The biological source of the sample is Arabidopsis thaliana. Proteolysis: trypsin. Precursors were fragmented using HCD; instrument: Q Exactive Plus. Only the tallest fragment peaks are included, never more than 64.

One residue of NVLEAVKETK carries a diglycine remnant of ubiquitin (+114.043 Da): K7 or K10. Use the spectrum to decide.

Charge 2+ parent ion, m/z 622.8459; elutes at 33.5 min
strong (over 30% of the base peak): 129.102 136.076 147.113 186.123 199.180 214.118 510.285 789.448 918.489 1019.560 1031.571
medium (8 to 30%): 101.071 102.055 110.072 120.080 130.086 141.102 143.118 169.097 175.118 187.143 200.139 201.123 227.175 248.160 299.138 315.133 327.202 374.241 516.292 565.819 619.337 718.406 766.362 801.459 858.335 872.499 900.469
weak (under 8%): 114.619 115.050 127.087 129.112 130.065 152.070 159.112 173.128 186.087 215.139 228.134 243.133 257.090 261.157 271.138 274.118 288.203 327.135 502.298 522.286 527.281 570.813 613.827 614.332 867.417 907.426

On the basis of y1 at 147.113 and y2 at 248.160, the site that fits is K7, not K10. The peptide is NVLEAVK[GG]ETK; the site is K7.

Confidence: 0.99
Fragment assignments: imm(E) 102.06; y1-H2O 129.10; y1-NH3 130.09; y1 147.11; a2 186.12; b2 214.12; internal LE-CO 215.14; internal LE 243.13; y2 248.16; b3 327.20; y8(2+) 516.29; b5 527.28; y9(2+) 565.82; precursor-NH3(2+) 614.33; y4 619.34; y5 718.41; y6 789.45; y7-H2O 900.47; y7 918.49; y8 1031.57